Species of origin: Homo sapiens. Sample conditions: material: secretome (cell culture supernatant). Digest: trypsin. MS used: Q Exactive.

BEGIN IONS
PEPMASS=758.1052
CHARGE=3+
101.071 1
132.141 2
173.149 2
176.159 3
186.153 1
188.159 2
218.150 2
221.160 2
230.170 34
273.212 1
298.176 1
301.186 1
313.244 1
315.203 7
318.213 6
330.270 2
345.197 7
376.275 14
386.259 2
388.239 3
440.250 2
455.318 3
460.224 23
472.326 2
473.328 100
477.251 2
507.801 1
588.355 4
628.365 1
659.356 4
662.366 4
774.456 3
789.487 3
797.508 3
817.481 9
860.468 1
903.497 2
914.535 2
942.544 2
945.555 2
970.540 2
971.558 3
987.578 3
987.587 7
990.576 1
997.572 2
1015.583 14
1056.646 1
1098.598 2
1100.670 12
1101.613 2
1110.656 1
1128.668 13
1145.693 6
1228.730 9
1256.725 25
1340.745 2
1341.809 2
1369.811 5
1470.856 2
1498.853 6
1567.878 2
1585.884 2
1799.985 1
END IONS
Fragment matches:
| m/z | ion |
|---|---|
| 376.275 | y1 |
| 473.328 | y2 |
| 588.355 | y3 |
| 774.456 | y5 |
| 903.497 | y6 |
| 345.197 | b1 |
| 460.224 | b2 |
| 817.481 | b3 |
| 914.535 | b4 |
| 1015.583 | b5 |
| 1128.668 | b6 |
| 1256.725 | b7 |
| 1369.811 | b8 |
| 1498.853 | b9 |
| 1585.884 | b10 |
| 1799.985 | b12 |
| 455.318 | y2-H2O |
| 997.572 | b5-H2O |
| 1110.656 | b6-H2O |
| 1567.878 | b10-H2O |
| 789.487 | a3 |
| 987.587 | a5 |
| 1100.670 | a6 |
| 1228.730 | a7 |
| 1341.809 | a8 |
| 1470.856 | a9 |
| 440.250 | int PTLQ |
| 101.071 | imm Q |
| 230.170 | whole tag |
First choice: (tmt)-DDK(tmt)PTLQLESVDPK(tmt) (confidence 99%)
Chemical formula: C92[13C]12H173N20[15N]3O32; Mass error: +0.3 ppm; Explained intensity: 79%; Order not fixed by the main ion series: none